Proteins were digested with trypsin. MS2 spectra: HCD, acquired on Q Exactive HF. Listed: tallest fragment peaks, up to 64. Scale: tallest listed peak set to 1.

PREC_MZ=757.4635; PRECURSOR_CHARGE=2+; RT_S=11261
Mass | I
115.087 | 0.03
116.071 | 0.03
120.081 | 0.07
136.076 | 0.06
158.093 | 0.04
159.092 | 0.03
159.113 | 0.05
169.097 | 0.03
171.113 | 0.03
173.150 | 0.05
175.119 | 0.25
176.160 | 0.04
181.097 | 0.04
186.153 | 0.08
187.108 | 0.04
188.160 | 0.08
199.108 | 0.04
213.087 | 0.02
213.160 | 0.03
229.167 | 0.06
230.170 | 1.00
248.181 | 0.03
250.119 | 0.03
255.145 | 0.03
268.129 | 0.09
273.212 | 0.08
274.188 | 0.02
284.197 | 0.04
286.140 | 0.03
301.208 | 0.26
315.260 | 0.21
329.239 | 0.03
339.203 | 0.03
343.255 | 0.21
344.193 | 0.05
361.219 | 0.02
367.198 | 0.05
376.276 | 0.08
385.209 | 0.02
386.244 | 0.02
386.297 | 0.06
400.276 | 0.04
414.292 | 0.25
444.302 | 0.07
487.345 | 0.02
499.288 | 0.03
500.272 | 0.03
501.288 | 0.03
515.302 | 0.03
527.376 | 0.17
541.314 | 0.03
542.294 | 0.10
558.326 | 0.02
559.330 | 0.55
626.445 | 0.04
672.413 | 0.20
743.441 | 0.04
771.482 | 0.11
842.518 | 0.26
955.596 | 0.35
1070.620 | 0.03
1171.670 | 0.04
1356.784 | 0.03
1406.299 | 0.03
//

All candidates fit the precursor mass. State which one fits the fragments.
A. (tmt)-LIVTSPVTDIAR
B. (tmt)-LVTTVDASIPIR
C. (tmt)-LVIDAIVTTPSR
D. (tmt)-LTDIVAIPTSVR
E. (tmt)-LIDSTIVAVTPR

Answer: D
b and y ion matches: 3 for A, 3 for B, 3 for C, 13 for D and 3 for E.

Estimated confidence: 99%
Annotation: {"158.093": "y(1)-NH3", "159.113": "internal SV-CO", "169.097": "internal SV-H2O", "171.113": "internal VA", "175.119": "y(1)", "181.097": "internal PT-H2O", "187.108": "internal SV", "199.108": "internal PT", "213.160": "internal IV", "230.170": "tag ion", "268.129": "internal PTS-H2O", "274.188": "y(2)", "284.197": "internal IVA", "286.140": "internal PTS", "315.260": "a(1)", "343.255": "b(1)", "344.193": "y(3)-NH3", "361.219": "y(3)", "385.209": "internal PTSV", "444.302": "b(2)", "541.314": "b(3)-H2O", "542.294": "y(5)-NH3", "559.330": "b(3)", "672.413": "b(4)", "743.441": "y(7)", "771.482": "b(5)", "842.518": "b(6)", "955.596": "b(7)", "1070.620": "y(10)", "1171.670": "y(11)"}